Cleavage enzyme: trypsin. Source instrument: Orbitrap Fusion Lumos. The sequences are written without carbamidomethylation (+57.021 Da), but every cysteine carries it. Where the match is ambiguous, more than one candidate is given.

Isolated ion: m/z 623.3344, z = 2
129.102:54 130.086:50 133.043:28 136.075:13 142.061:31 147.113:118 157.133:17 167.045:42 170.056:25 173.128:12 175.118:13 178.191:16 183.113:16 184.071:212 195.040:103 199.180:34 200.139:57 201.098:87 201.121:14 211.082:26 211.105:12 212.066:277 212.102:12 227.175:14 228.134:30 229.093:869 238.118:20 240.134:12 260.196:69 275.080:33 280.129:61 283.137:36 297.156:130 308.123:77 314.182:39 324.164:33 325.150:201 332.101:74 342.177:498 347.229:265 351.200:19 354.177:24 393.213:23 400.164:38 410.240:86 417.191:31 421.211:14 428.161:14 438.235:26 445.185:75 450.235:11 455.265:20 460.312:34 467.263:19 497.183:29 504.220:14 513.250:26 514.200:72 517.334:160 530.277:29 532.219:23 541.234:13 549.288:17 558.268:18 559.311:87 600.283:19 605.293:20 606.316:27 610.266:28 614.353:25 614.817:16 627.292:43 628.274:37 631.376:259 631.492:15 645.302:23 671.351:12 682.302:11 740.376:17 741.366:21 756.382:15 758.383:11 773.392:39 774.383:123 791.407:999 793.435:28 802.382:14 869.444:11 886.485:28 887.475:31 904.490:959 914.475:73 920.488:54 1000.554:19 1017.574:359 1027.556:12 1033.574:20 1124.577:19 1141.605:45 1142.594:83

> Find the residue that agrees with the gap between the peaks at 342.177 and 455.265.
Observed difference: 113.088. Matching residue: leucine or isoleucine (L/I). Residue mass: 113.084.

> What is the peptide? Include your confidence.
NNLLCNGLSLK (very high, 99%)

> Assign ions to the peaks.
147.11 -> y1, 260.20 -> y2, 347.23 -> y3, 460.31 -> y4, 517.33 -> y5, 631.38 -> y6, 791.41 -> y7, 904.49 -> y8, 1017.57 -> y9, 229.09 -> b2, 342.18 -> b3, 455.27 -> b4, 129.10 -> y1-H2O, 130.09 -> y1-NH3, 614.35 -> y6-NH3, 773.39 -> y7-H2O, 774.38 -> y7-NH3, 886.49 -> y8-H2O, 1000.55 -> y9-NH3, 211.08 -> b2-H2O, 212.07 -> b2-NH3, 324.16 -> b3-H2O, 325.15 -> b3-NH3, 438.24 -> b4-NH3, 201.10 -> a2, 314.18 -> a3, 614.82 -> precursor-NH3 2+, 173.13 -> LS-CO internal, 183.11 -> LS-H2O internal, 199.18 -> LL-CO internal, 200.14 -> NL-CO internal, 201.12 -> LS internal, 227.18 -> LL internal, 228.13 -> NL internal, 275.08 -> CN internal, 332.10 -> CNG internal, 445.19 -> LCNG internal, 133.04 -> C(cam) immonium

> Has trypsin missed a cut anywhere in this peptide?
None present.

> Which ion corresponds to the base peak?
The ion at m/z 791.407 is y7, corresponding to the last 7 residues (CNGLSLK), charge 1+.